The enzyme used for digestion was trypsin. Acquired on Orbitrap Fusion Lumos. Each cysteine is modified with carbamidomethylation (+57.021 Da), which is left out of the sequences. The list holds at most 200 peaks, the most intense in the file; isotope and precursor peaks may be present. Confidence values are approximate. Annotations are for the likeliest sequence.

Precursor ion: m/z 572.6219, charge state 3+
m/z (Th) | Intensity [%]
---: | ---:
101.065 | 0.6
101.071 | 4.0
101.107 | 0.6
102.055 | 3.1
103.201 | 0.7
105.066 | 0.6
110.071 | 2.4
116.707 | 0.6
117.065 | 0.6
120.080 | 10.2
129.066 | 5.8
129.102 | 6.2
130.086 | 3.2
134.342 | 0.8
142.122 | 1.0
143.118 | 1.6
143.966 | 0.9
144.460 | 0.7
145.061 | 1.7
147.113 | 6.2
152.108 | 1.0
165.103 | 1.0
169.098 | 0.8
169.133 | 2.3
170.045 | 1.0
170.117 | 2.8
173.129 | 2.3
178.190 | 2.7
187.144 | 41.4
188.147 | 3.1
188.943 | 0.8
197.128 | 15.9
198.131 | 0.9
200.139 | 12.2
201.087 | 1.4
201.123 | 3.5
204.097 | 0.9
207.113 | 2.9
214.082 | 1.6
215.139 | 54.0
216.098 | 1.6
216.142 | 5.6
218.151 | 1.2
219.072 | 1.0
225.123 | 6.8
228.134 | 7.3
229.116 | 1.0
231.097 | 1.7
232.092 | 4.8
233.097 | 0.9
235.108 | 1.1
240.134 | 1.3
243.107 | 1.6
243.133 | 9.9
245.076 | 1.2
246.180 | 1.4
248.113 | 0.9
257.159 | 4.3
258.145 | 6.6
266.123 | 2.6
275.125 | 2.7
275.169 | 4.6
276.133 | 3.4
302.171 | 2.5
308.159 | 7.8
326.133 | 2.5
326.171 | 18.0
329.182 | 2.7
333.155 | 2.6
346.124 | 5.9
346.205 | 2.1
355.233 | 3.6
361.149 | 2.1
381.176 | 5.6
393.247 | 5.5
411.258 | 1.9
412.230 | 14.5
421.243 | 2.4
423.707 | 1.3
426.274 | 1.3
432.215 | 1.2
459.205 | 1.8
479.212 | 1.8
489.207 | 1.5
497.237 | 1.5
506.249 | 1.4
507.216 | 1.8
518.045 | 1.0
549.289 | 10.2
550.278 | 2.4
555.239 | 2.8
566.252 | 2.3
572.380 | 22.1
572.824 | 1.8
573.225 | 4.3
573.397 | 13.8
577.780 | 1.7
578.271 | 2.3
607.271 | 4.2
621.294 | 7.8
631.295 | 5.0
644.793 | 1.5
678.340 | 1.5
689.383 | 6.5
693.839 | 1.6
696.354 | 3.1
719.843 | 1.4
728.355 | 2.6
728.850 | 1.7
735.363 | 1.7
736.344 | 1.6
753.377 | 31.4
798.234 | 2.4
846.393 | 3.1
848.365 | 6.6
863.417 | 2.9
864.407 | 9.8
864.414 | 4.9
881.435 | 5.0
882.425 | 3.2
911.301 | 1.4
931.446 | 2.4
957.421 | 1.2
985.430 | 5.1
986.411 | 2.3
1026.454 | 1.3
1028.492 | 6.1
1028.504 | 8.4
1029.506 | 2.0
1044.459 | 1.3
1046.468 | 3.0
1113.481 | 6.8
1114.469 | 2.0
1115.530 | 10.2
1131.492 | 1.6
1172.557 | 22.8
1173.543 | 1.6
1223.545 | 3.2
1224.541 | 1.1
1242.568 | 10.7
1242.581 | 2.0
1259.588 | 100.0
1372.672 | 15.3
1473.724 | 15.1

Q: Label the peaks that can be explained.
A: 147.113 = y1, 275.169 = y2, 412.230 = y3, 549.289 = y4, 696.354 = y5, 753.377 = y6, 881.435 = y7, 1028.504 = y8, 1115.530 = y9, 1172.557 = y10, 1259.588 = y11, 1372.672 = y12, 1473.724 = y13, 243.133 = b2, 129.102 = y1-H2O, 130.086 = y1-NH3, 257.159 = y2-H2O, 258.145 = y2-NH3, 736.344 = y6-NH3, 864.414 = y7-NH3, 577.780 = y10-H2O^2+, 578.271 = y10-NH3^2+, 1242.568 = y11-NH3, 621.294 = y11-H2O^2+, 728.355 = y13-H2O^2+, 225.123 = b2-H2O, 326.171 = b3-H2O, 102.055 = a1, 215.139 = a2, 117.065 = int(SG-CO), 145.061 = int(SG), 173.129 = int(IS-CO), 201.123 = int(IS), 207.113 = int(SF-CO), 214.082 = int(SGS-H2O), 232.092 = int(SGS), 235.108 = int(SF), 266.123 = int(HQ), 275.125 = int(HH), 276.133 = int(FQ), 302.171 = int(TIS), 333.155 = int(FQG), 479.212 = int(GFHH), 101.071 = imm Q, 101.107 = imm K, 110.071 = imm H, 120.080 = imm F, 216.142 = a2 isotope, 233.097 = int(SGS) isotope, 1029.506 = y8 isotope

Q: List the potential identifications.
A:
- EITISGSFQGFHHQK (confident, 99%)

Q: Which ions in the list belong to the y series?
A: y1, y2, y3, y4, y5, y6, y7, y8, y9, y10, y11, y12 and y13.

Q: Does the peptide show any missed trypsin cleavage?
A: Zero missed sites.

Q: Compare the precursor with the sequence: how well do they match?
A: Error in ppm: +0.7 (calculated m/z 572.6215).